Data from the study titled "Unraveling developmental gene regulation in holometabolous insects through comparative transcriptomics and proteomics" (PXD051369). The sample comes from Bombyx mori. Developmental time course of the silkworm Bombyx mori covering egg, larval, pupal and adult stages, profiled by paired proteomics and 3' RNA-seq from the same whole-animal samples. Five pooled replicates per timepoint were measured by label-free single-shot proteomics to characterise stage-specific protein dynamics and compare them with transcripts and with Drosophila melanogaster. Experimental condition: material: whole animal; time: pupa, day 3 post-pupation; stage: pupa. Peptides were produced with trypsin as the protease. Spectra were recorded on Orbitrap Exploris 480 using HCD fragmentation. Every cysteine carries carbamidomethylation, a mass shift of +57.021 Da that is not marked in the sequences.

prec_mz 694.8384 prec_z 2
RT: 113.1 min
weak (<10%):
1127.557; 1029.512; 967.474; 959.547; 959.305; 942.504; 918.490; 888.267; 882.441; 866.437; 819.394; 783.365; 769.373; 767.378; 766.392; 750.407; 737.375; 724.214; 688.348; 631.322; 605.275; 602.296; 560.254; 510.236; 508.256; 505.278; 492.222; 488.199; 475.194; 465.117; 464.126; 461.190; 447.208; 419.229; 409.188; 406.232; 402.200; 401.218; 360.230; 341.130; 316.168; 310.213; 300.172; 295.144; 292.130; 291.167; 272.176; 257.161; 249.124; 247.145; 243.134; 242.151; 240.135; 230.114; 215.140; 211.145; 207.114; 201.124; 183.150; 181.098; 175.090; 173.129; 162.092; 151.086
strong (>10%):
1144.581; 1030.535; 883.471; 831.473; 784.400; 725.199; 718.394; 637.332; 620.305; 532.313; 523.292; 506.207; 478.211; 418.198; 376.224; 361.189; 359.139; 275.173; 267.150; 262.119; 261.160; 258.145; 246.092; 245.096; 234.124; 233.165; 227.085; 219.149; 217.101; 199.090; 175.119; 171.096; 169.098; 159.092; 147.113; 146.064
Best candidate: (ac)-AMNFVFNFTQK, good
PTMs: acetylation on the N-terminus | Error: +2.0 ppm | Matched intensity: 60% | Backbone bonds with an ion: 9 of 10 | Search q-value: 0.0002 | Protein match: Odorant binding protein (fmxg11J9, C0SQ82) | Species: Bombyx mori | Order not shown by the fragments: A1-M2
Explained peaks:
- a2, 217.10
- y6, 784.40
- b3, 359.14
- b2, 245.10
- y7, 883.47
- internal-NF, 262.12
- b2-H2O, 227.09
- y3, 376.22
- y5, 637.33
- y9, 1144.58
- y8, 1030.54
- internal-NF-CO, 234.12
- y5-NH3, 620.31
- y1, 147.11
- y4, 523.29
- internal-NFV, 361.19
- y2, 275.17
- internal-MN, 246.09
- b4, 506.21
- y2-NH3, 258.15
- internal-FV-CO, 219.15
- a4, 478.21
- y2-H2O, 257.16
- internal-FV, 247.15
- y9-NH3, 1127.56
- internal-TQ, 230.11
- internal-FNF, 409.19
- b3-H2O, 341.13
- y6-NH3, 767.38
- internal-NFVF, 508.26
- b5, 605.28
- y7-NH3, 866.44
- y6-H2O, 766.39
- internal-FT, 249.12
- internal-FNFT, 510.24
- y4-H2O, 505.28
- b4-H2O, 488.20